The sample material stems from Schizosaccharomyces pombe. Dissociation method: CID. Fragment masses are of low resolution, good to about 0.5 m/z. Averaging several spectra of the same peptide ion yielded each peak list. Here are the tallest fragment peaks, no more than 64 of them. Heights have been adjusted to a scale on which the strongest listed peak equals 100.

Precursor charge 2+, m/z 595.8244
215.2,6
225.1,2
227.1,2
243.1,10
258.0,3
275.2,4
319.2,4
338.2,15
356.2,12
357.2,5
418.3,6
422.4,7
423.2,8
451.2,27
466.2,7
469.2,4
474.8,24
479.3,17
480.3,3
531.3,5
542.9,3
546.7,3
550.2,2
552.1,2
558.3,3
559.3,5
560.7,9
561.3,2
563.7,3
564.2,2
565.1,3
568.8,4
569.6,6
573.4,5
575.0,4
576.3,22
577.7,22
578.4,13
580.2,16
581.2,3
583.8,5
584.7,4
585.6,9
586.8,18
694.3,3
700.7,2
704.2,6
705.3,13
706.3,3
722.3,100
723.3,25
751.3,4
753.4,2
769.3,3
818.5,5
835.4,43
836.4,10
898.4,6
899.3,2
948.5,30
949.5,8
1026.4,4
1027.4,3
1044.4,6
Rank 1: EILLENGFQK [0.99]
Modifications: none; Chemical formula: C54H87N13O17; Explained intensity: 69%; Bonds covered: 7 of 9; Protein's organism: Schizosaccharomyces pombe
Explained peaks: a2 at 215.2, b2-H2O at 225.1, b2 at 243.1, y2 at 275.2, b3-H2O at 338.2, b3 at 356.2, y7++ at 418.3, b4-H2O at 451.2, b4 at 469.2, y8++ at 474.8, y4 at 479.3, y4 13C at 480.3, y9++ at 531.3, y5-NH3 at 576.3, p-H2O++ at 586.8, b6-H2O at 694.3, y6-NH3 at 705.3, y6-NH3 13C at 706.3, y6 at 722.3, y6 13C at 723.3, b7-H2O at 751.3, b7 at 769.3, y7 at 835.4, y7 13C at 836.4, b8-H2O at 898.4, b8-H2O 13C at 899.3, y8 at 948.5, y8 13C at 949.5